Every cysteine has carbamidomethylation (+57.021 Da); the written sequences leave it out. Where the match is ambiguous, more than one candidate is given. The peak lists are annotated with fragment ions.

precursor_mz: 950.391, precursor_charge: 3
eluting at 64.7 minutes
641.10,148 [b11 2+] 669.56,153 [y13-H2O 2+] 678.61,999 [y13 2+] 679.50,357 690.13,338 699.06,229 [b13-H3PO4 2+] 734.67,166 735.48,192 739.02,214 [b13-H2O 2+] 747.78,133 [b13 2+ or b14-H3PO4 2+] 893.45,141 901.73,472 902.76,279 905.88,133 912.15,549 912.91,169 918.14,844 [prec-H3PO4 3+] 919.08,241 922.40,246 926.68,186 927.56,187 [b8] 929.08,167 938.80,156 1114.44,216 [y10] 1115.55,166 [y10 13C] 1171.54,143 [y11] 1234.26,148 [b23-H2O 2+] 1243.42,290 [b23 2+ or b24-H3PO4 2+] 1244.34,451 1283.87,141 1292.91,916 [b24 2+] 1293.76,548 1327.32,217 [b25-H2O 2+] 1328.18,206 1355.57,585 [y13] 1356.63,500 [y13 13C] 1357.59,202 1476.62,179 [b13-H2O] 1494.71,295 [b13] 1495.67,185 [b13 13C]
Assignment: SRTLS(+79.97)QSSES(+79.97)GTLPSGPPGHTMEVSC
Confidence: 15%
Other candidates: SRTLSQS(+79.97)SES(+79.97)GTLPSGPPGHTMEVSC [10%]; S(+79.97)RTLSQSSES(+79.97)GTLPSGPPGHTMEVSC [10%]; SRTLSQSS(+79.97)ES(+79.97)GTLPSGPPGHTMEVSC [10%]
Too few site-determining ions to place the modification firmly.

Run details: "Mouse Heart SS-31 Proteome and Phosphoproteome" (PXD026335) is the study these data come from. The specimen is from Mus musculus. Recorded for this sample: material: heart; extract: phosphopeptide enrichment (Fe-IMAC); method: LTQ Orbitrap Velos, CID ion trap MS/MS. For digestion, trypsin was used. Fragmentation type: CID. Low-resolution MS/MS; allow 0.5 m/z on fragment masses.